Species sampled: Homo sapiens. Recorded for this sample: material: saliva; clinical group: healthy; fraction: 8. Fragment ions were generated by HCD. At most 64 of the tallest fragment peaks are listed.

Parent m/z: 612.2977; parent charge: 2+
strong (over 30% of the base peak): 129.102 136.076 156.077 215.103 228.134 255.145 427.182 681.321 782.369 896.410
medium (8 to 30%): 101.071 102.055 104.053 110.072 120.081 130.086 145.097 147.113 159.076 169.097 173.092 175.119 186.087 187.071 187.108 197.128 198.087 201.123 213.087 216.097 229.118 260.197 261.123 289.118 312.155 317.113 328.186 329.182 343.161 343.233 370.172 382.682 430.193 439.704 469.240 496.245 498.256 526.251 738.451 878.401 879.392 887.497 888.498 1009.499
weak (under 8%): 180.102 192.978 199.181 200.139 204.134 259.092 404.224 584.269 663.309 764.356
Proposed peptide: VDINTPDVDVH
Confidence: confident
Other candidates: none in contention
Mods: none
Elemental formula: C52H82N14O20
Calculated mass: 1222.5830 Da
Share of listed intensity explained: 64%
Backbone bonds with an ion: 9 of 10
Source protein: Neuroblast differentiation-associated protein AHNAK (AHNAK, Q09666)
Residues: 4762-4772
Stretches of unproven order: V1-D2
Explained peaks:
110.072,Imm-H
156.077,y1
187.108,a2
198.087,int NT-H2O
200.139,int IN-CO
201.123,int DI-CO
213.087,int PD
215.103,b2
216.097,int NT
228.134,int IN
229.118,int DI
255.145,y2
312.155,int PDV
328.186,b3
329.182,int INT
343.161,int DIN
370.172,y3
382.682,y7-H2O^2
427.182,int PDVD
439.704,y8-H2O^2
469.240,y4
496.245,y9-H2O^2
526.251,b5-NH3
584.269,y5
663.309,y6-H2O
681.321,y6
764.356,y7-H2O
782.369,y7
878.401,y8-H2O
879.392,y8-NH3
896.410,y8
1009.499,y9